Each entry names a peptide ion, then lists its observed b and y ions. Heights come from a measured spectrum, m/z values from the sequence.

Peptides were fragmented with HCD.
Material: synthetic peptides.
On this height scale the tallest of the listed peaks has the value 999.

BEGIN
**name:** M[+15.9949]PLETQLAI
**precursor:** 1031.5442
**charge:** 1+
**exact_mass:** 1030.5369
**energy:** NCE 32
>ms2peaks
245.095/643 b2,
358.180/999 b3,
487.222/839 b4,
588.270/323 b5,
716.328/376 b6,
829.412/177 b7
END

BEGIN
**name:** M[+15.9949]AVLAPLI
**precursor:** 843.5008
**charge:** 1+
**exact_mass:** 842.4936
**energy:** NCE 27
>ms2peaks
219.080/291 b2,
245.186/58 y2,
318.148/789 b3,
342.239/871 y3,
413.276/368 y4,
431.232/592 b4,
502.269/999 b5,
526.360/61 y5,
599.322/54 b6,
625.428/11 y6,
712.406/87 b7
END

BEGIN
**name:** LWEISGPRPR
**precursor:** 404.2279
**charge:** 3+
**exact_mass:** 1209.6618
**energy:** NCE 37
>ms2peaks
175.119/260 y1,
263.166/61 y4++,
272.172/705 y2,
291.677/130 y5++,
300.171/77 b2,
335.193/300 y6++,
391.735/633 y7++,
456.257/999 y8++,
525.326/65 y4,
549.296/525 y9++,
582.347/128 y5,
669.379/376 y6,
782.463/114 y7,
911.506/77 y8
END

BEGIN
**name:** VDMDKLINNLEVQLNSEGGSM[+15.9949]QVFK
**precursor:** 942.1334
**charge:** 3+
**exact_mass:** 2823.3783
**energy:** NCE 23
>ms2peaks
147.113/236 y1,
215.103/70 b2,
294.181/562 y2,
393.250/71 y3,
461.170/81 b4,
521.308/103 y4,
522.263/133 b9++,
578.805/125 b10++,
589.265/59 b5,
643.326/438 b11++,
656.814/172 y12++,
668.344/119 y5,
692.861/167 b12++,
702.349/181 b6,
720.843/136 y13++,
755.376/218 y6,
756.890/494 b13++,
770.377/148 y14++,
812.397/317 y7,
813.432/508 b14++,
815.433/442 b7,
834.898/94 y15++,
869.419/999 y8,
891.441/101 y16++,
913.969/220 b16++,
929.476/128 b8,
978.491/80 b17++,
998.461/788 y9,
1043.519/218 b9,
1085.493/585 y10,
1156.603/172 b10,
1199.536/859 y11,
1266.109/110 b23++,
1285.646/299 b11,
1312.620/369 y12,
1384.714/295 b12,
1440.679/191 y13,
1512.773/192 b13
END

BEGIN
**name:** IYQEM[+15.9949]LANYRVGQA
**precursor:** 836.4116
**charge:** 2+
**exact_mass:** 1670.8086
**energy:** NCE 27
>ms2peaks
218.114/63 y2,
275.135/104 y3,
277.155/240 b2,
374.203/131 y4,
405.213/273 b3,
530.305/422 y5,
534.256/160 b4,
634.309/28 y11++,
649.814/55 b10++,
681.291/228 b5,
693.368/465 y6,
698.338/261 y12++,
699.348/43 b11++,
727.858/27 b12++,
779.870/156 y13++,
791.888/63 b13++,
794.375/136 b6,
807.411/674 y7,
865.412/108 b7,
878.448/999 y8,
979.455/53 b8,
991.532/518 y9,
1138.567/404 y10,
1142.519/62 b9,
1267.610/573 y11,
1298.620/136 b10,
1395.669/196 y12,
1397.688/87 b11,
1454.710/34 b12
END

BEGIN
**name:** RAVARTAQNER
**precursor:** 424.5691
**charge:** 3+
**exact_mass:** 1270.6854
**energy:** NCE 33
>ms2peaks
175.119/900 y1,
277.680/184 b5++,
327.214/239 b3,
418.204/260 y3,
427.751/200 b8++,
484.773/325 b9++,
522.781/235 y9++,
546.263/274 y4,
549.294/320 b10++,
558.299/999 y10++,
617.300/272 y5,
718.348/252 y6
END

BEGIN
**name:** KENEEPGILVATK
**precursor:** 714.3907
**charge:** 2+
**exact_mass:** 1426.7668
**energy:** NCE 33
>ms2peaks
147.113/614 y1,
248.160/604 y2,
258.145/208 b2,
319.198/605 y3,
418.266/366 y4,
505.761/217 b9++,
531.350/176 y5,
630.273/391 b5,
650.343/158 y12++,
798.508/999 y8,
897.431/626 b8,
1010.515/560 b9,
1170.636/281 y11
END

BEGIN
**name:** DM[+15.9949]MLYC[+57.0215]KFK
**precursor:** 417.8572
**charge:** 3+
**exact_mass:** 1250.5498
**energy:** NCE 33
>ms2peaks
147.113/892 y1,
263.070/749 b2,
291.657/89 y4++,
294.181/759 y2,
373.189/380 y5++,
394.110/244 b3,
422.276/449 y3,
429.731/632 y6++,
495.251/282 y7++,
582.307/987 y4,
745.370/999 y5,
858.454/384 y6
END

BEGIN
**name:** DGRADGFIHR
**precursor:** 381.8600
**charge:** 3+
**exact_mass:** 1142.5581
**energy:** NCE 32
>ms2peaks
156.593/169 y2++,
165.082/4 b3++,
173.056/17 b2,
175.119/519 y1,
213.135/94 y3++,
258.114/10 b5++,
286.625/9 b6++,
286.669/21 y4++,
312.178/999 y2,
315.180/35 y5++,
329.157/71 b3,
372.693/6 y6++,
400.194/124 b4,
425.262/611 y3,
486.262/10 y8++,
514.773/41 y9++,
515.221/279 b5,
572.242/672 b6,
572.330/50 y4,
629.352/47 y5,
719.311/356 b7,
744.379/12 y6,
815.416/7 y7,
832.395/14 b8
END

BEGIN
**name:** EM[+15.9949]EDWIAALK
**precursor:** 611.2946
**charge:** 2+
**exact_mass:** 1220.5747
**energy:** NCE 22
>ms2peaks
147.113/352 y1,
260.197/383 y2,
277.085/188 b2,
331.234/435 y3,
402.271/999 y4,
406.128/35 b3,
473.256/29 y8++,
515.355/652 y5,
521.155/21 b4,
546.773/102 y9++,
701.434/376 y6,
707.234/21 b5,
816.461/359 y7,
820.318/28 b6,
891.355/19 b7,
945.504/644 y8,
962.392/47 b8,
1075.476/37 b9,
1092.539/9 y9
END

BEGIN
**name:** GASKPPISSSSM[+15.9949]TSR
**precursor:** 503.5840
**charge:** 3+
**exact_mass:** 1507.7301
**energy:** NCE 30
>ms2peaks
129.066/149 b2,
262.151/172 y2,
269.653/218 b6++,
299.137/149 y5++,
326.195/495 b7++,
363.199/206 y3,
413.227/217 b9++,
441.246/205 b5,
510.234/236 y4,
534.753/280 y10++,
597.266/397 y5,
684.298/484 y6,
771.330/434 y7,
858.362/999 y8,
971.446/177 y9,
1068.499/471 y10
END

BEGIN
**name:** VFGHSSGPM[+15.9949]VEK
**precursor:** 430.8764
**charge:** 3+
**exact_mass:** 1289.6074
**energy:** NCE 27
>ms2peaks
147.113/80 y1,
221.116/8 b4++,
247.144/39 b2,
264.632/5 b5++,
276.155/64 y2,
304.166/2 b3,
310.160/45 y5++,
336.659/4 b7++,
338.670/19 y6++,
375.224/41 y3,
382.186/6 y7++,
385.185/20 b8++,
441.224/15 b4,
458.703/33 b9++,
494.232/356 y9++,
508.237/5 b10++,
522.259/34 y4,
522.743/344 y10++,
528.257/5 b5,
596.277/999 y11++,
615.289/4 b6,
619.312/53 y5,
672.310/33 b7,
676.333/73 y6,
763.365/108 y7,
850.398/207 y8,
916.398/30 b9,
987.456/6 y9,
1015.467/2 b10
END

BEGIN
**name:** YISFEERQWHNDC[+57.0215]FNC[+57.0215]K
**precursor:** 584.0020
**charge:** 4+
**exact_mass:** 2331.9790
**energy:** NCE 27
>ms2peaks
147.113/8 y1,
277.155/52 b2,
307.143/11 y2,
364.187/6 b3,
421.186/6 y3,
479.181/2 y7++,
522.223/2 y11+++,
547.711/16 y8++,
565.237/21 y12+++,
568.255/7 y4,
608.251/21 y13+++,
640.750/4 y9++,
657.274/47 y14+++,
686.284/999 y15+++,
723.979/144 y16+++,
728.285/18 y5,
782.830/9 y11++,
843.312/14 y6,
847.352/10 y12++,
911.873/27 y13++,
957.355/32 y7,
985.407/7 y14++,
1028.923/8 y15++,
1094.414/2 y8
END